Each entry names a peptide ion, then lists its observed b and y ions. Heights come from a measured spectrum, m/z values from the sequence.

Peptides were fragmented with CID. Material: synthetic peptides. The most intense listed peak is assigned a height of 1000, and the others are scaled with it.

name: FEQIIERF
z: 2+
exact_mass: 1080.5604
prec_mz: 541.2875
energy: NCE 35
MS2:
166.0863;48 = y1
277.1183;507 = b2
282.6606;55 = y4^2+
322.1874;327 = y2
339.2027;3 = y5^2+
403.2320;345 = y6^2+
405.1768;604 = b3
451.2299;733 = y3
458.7480;931 = b7^2+
467.7533;74 = y7^2+
518.2609;629 = b4
564.3140;1000 = y4
631.3450;305 = b5
677.3981;709 = y5
760.3876;143 = b6
805.4567;982 = y6
916.4887;208 = b7
934.4993;28 = y7

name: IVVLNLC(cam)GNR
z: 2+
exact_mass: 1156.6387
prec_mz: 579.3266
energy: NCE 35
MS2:
175.1190;29 = y1
213.1598;348 = b2
289.1619;46 = y2
310.1527;2 = y5^2+
312.2282;401 = b3
346.1833;242 = y3
367.1741;8 = y6^2+
423.7162;33 = y7^2+
425.3122;195 = b4
473.2504;662 = y8^2+
506.2140;581 = y4
522.7845;146 = y9^2+
539.3552;164 = b5
619.2980;344 = y5
652.4392;224 = b6
733.3410;718 = y6
812.4698;109 = b7
846.4250;671 = y7
869.4913;23 = b8
945.4935;1000 = y8
983.5342;61 = b9
1044.5619;11 = y9

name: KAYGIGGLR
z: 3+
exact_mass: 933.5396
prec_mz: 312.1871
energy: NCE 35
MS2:
144.6051;8 = y2^2+
173.1159;64 = y3^2+
175.1190;172 = y1
182.1050;4 = b3^2+
200.1394;17 = b2
201.6266;808 = y4^2+
258.1686;31 = y5^2+
267.1577;212 = b5^2+
286.6794;17 = y6^2+
288.2030;153 = y2
295.6685;222 = b6^2+
324.1792;34 = b7^2+
345.2245;190 = y3
363.2027;2 = b3
368.2110;17 = y7^2+
380.7213;22 = b8^2+
402.2459;1000 = y4
420.2242;528 = b4
515.3300;2 = y5
533.3082;423 = b5
572.3515;1 = y6
590.3297;15 = b6
647.3511;2 = b7

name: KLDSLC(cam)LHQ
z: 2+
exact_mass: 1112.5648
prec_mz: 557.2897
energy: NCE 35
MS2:
242.1863;123 = b2
279.1287;6 = y4^2+
279.1683;6 = b5^2+
284.1353;146 = y2
357.2133;210 = b3
359.1836;19 = b6^2+
379.1867;32 = y6^2+
397.2194;67 = y3
444.2453;73 = b4
484.2551;916 = b8^2+
493.2422;490 = y8^2+
670.3341;162 = y5
717.3600;118 = b6
757.3661;358 = y6
830.4440;349 = b7
872.3931;627 = y7
967.5030;1000 = b8
985.4772;492 = y8

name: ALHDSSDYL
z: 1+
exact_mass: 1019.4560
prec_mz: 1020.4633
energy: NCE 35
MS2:
295.1652;1 = y2
322.1874;41 = b3
410.1922;3 = y3
437.2143;78 = b4
497.2242;4 = y4
524.2463;113 = b5
584.2562;1 = y5
611.2784;66 = b6
699.2832;5 = y6
726.3053;472 = b7
836.3421;464 = y7
889.3687;1000 = b8
949.4261;20 = y8

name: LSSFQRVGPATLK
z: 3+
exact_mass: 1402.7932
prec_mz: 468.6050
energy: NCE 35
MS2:
147.1128;2 = y1
201.1234;76 = b2
260.1969;3 = y2
265.1708;5 = y5^2+
288.1554;2 = b3
293.6816;6 = y6^2+
343.2158;2 = y7^2+
360.1954;5 = b6^2+
361.2445;2 = y3
409.7296;11 = b7^2+
421.2664;22 = y8^2+
432.2816;2 = y4
435.2238;3 = b4
438.2403;23 = b8^2+
485.2956;48 = y9^2+
486.7667;4 = b9^2+
522.2853;1 = b10^2+
529.3344;30 = y5
558.8298;70 = y10^2+
563.2824;6 = b5
572.8091;1 = b11^2+
586.3559;25 = y6
602.3458;1000 = y11^2+
629.3511;7 = b12^2+
645.8619;425 = y12^2+
685.4243;5 = y7
818.4519;1 = b7
875.4734;1 = b8

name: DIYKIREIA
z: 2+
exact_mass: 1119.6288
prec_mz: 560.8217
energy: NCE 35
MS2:
203.1390;11 = y2
229.1183;156 = b2
301.1870;2 = y5^2+
317.1840;1 = b5^2+
332.1816;8 = y3
365.2345;113 = y6^2+
392.1816;73 = b3
395.2345;22 = b6^2+
446.7662;1000 = y7^2+
459.7558;246 = b7^2+
488.2827;321 = y4
503.3082;484 = y8^2+
516.2979;137 = b8^2+
520.2766;27 = b4
601.3668;850 = y5
633.3607;86 = b5
729.4617;536 = y6
789.4617;45 = b6
892.5251;417 = y7
918.5043;60 = b7
1005.6091;1 = y8
1031.5884;7 = b8

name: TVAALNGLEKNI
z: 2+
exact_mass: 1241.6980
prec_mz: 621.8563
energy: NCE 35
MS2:
201.1234;57 = b2
246.1448;78 = y2
272.1605;29 = b3
337.1976;10 = y6^2+
343.1976;38 = b4
374.2398;83 = y3
394.2191;10 = y7^2+
456.2816;84 = b5
486.2797;24 = y9^2+
499.2875;246 = b10^2+
503.2824;58 = y4
521.7982;90 = y10^2+
556.3090;1000 = b11^2+
570.3246;75 = b6
571.3324;42 = y11^2+
616.3665;9 = y5
627.3461;7 = b7
673.3879;61 = y6
740.4301;55 = b8
787.4308;77 = y7
869.4727;109 = b9
900.5149;42 = y8
971.5520;58 = y9
997.5677;263 = b10
1042.5891;107 = y10
1111.6106;111 = b11
1141.6576;1 = y11

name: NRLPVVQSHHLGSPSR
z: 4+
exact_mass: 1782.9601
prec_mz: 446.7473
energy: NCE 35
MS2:
136.0793;5 = b2^2+
175.1190;27 = y1
180.1055;25 = y3^2+
192.6213;13 = b3^2+
223.6215;10 = y4^2+
241.1477;251 = b4^2+
251.8049;12 = y7^3+
252.1323;12 = y5^2+
262.1510;11 = y2
271.1513;39 = b2
290.6819;44 = b5^2+
297.4912;22 = y8^3+
308.6743;27 = y6^2+
326.5019;83 = y9^3+
340.2161;187 = b6^2+
359.2037;113 = y3
369.1881;232 = y10^3+
377.2037;82 = y7^2+
384.2354;410 = b3
390.2160;61 = b10^3+
402.2109;478 = y11^3+
404.2454;72 = b7^2+
427.9107;218 = b11^3+
435.2337;118 = y12^3+
447.7614;1 = b8^2+
467.5846;65 = y13^3+
475.9285;98 = b13^3+
481.2881;36 = b4
489.2492;384 = y9^2+
503.2572;133 = y5
505.2793;20 = y14^3+
508.2794;113 = b14^3+
516.2909;60 = b9^2+
537.2901;50 = b15^3+
553.2785;528 = y10^2+
557.3130;102 = y15^3+
580.3566;796 = b5
584.8203;285 = b10^2+
602.8127;1000 = y11^2+
616.3413;69 = y6
641.3624;22 = b11^2+
652.3469;84 = y12^2+
679.4250;91 = b6
700.8733;8 = y13^2+
713.3891;15 = b13^2+
753.4002;34 = y7
757.4153;10 = y14^2+
807.4835;9 = b7
890.4591;2 = y8
894.5156;2 = b8
977.4911;8 = y9
1031.5745;5 = b9

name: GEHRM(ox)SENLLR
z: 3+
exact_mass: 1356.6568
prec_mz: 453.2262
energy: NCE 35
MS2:
175.1190;132 = y1
187.0713;88 = b2
201.1472;16 = y3^2+
240.6193;85 = b4^2+
258.1686;18 = y4^2+
288.2030;128 = y2
314.1370;64 = b5^2+
324.1302;65 = b3
357.6530;64 = b6^2+
366.2060;13 = y6^2+
401.2871;156 = y3
422.1743;507 = b7^2+
439.7237;78 = y7^2+
479.1958;134 = b8^2+
480.2314;50 = b4
515.3300;409 = y4
517.7742;587 = y8^2+
535.7378;201 = b9^2+
586.3036;1000 = y9^2+
592.2798;156 = b10^2+
627.2668;50 = b5
644.3726;76 = y5
650.8250;18 = y10^2+
714.2988;16 = b6
731.4046;76 = y6
843.3414;9 = b7
878.4400;16 = y7
957.3843;1 = b8

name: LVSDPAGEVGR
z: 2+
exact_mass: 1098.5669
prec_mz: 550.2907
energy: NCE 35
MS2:
175.1190;5 = y1
213.1598;207 = b2
232.1404;21 = y2
300.1918;42 = b3
331.2088;61 = y3
343.1850;97 = y7^2+
400.6985;15 = y8^2+
415.2187;214 = b4
444.2145;67 = y9^2+
460.2514;16 = y4
493.7487;22 = y10^2+
512.2715;15 = b5
517.2729;61 = y5
583.3086;29 = b6
588.3100;31 = y6
640.3301;12 = b7
685.3628;508 = y7
769.3727;59 = b8
800.3897;102 = y8
868.4411;47 = b9
887.4218;1000 = y9
925.4625;9 = b10
986.4902;13 = y10